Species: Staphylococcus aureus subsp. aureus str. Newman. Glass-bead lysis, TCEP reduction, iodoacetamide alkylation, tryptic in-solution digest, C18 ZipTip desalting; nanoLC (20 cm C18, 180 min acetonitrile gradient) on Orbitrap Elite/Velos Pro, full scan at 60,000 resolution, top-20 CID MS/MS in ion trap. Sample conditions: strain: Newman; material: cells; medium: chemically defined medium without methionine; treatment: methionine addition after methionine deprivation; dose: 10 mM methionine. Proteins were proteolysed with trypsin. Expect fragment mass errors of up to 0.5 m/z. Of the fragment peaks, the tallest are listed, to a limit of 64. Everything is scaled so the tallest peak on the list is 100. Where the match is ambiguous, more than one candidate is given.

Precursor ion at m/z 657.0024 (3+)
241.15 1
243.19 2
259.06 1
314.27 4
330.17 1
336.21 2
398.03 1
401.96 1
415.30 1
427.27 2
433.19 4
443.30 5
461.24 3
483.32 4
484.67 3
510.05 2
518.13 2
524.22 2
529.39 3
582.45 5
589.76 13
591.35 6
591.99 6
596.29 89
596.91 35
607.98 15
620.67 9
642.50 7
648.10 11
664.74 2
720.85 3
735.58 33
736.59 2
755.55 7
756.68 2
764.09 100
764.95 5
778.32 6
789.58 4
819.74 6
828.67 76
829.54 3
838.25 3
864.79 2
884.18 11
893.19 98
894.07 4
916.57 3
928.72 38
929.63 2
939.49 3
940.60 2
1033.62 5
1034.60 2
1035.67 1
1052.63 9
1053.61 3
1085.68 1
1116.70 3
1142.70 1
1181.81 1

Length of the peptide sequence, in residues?
17 amino acid residues.

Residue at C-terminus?
Arginine (R)

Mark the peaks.
483.32 → y8++
596.29 → y10++ +PE
735.58 → y12++ +YD
764.09 → y13++ +G
828.67 → y14++ +E
928.72 → y16++ +AE
314.27 → b3 +IAE
443.30 → b4 +E
778.32 → b7 +GYD
648.10 → b12++
589.76 → y15-H2O+++
884.18 → b16-H2O++ or y15-H2O++
893.19 → y15++ or b16++

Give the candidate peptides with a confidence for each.
IAEEGYDPEYGAR[Label:13C(6)15N(4)]PLIR[Label:13C(6)15N(4)]
Reliability: confident